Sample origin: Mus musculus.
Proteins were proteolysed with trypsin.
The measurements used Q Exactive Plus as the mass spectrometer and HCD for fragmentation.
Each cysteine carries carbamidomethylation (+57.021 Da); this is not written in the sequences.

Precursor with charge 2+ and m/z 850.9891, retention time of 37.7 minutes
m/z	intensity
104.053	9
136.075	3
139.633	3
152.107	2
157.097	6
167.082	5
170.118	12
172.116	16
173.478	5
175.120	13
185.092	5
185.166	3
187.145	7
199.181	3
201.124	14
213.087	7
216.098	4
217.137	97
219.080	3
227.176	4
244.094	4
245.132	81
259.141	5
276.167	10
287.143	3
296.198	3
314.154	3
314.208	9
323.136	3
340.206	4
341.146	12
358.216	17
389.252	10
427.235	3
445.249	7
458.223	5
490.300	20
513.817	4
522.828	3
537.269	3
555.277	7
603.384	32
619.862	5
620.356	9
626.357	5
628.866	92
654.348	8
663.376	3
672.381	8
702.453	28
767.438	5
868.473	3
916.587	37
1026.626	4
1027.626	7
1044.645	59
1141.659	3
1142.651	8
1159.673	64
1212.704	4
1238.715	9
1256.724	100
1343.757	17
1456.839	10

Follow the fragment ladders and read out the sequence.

Precursor record: m/z 850.9891 | charge 2+ | neutral mass 1699.964 Da.

With water plus a proton (19.018) as the starting point, the y ladder from the C-terminus reads:
y1 175.120: +156.102 = R
y2 276.167: +101.047 = T
y3 389.252: +113.085 = L/I
y4 490.300: +101.048 = T
y5 603.384: +113.084 = L/I
y6 702.453: +99.069 = V
y? 916.587: +214.134 = a gap that fits L/I + T (order open)
y? 1044.645: +128.058 = Q
y? 1159.673: +115.028 = D
y? 1256.724: +97.051 = P
y? 1343.757: +87.033 = S
y? 1456.839: +113.082 = L/I
The whole peptide (MH+) lies 244.13 above the last y ion, matching a gap that fits F + P, or L/I + M (order open)

b series, read from the N-terminus, beginning at a proton (1.007):
b2 245.132: +244.125 = a gap that fits F + P, or L/I + M (order open)
b3 358.216: +113.084 = L/I
b4 445.249: +87.033 = S

The steps fix [gap 244.125]LSPDQ[gap 214.134]VLTLTR, where a mass stands for residues that they leave open. Each L may be isoleucine.

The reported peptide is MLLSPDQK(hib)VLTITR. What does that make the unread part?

244.125 Da is ML, whose residues add up to 244.125.
214.134 Da is K(hib), whose residues add up to 214.132.
The peptide's calculated mass is 1699.954 Da.

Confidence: 90%
Fragment assignments: 104.053 imm M, 157.097 internal SP-CO, 167.082 internal SP-H2O, 175.120 y1, 185.092 internal SP, 199.181 internal LL-CO, 201.124 internal LS, 213.087 internal PD, 216.098 internal DQ-CO, 217.137 a2, 227.176 internal LL, 244.094 internal DQ, 245.132 b2, 259.141 y2-NH3, 276.167 y2, 314.208 internal K(hib)V, 340.206 b3-H2O, 341.146 internal PDQ, 358.216 b3, 389.252 y3, 427.235 b4-H2O, 445.249 b4, 458.223 internal DQK(hib), 490.300 y4, 513.817 y8-H2O²⁺, 522.828 y8²⁺, 555.277 internal PDQK(hib), 603.384 y5, 619.862 y10-H2O²⁺, 620.356 y10-NH3²⁺, 628.866 y10²⁺, 654.348 internal PDQK(hib)V, 663.376 y11-H2O²⁺, 672.381 y11²⁺, 702.453 y6, 916.587 y7, 1026.626 y8-H2O, 1027.626 y8-NH3, 1044.645 y8, 1141.659 y9-H2O, 1142.651 y9-NH3, 1159.673 y9, 1238.715 y10-H2O, 1256.724 y10, 1343.757 y11, 1456.839 y12